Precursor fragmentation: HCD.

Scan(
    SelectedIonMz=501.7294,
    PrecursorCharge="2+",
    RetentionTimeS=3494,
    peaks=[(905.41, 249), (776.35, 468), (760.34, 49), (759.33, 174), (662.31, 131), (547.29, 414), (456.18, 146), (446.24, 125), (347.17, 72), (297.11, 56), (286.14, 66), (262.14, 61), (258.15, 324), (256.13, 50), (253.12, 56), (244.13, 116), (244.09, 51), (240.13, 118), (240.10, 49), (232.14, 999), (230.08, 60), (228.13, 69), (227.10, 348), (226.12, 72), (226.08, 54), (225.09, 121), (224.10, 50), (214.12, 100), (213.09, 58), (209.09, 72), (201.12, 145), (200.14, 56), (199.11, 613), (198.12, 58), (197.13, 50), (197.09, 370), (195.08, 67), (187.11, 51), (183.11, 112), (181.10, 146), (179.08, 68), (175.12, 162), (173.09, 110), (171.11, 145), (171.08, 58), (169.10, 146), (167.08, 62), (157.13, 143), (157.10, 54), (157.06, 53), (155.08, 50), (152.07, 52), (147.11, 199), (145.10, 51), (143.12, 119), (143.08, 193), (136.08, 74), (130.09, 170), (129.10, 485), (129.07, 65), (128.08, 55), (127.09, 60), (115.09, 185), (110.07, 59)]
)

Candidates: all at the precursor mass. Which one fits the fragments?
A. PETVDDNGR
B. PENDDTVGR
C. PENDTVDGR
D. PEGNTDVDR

Which one? C, PENDTVDGR.

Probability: 0.99
What each peak is:
y1 175.12
int. TV-H2O 183.11
a2 199.11
int. TV 201.12
b2-H2O 209.09
int. EN-H2O 226.08
b2 227.10
int. ND 230.08
y2 232.14
int. EN 244.09
y3 347.17
y4 446.24
b4 456.18
y5 547.29
y6 662.31
y7-NH3 759.33
y7 776.35
y8 905.41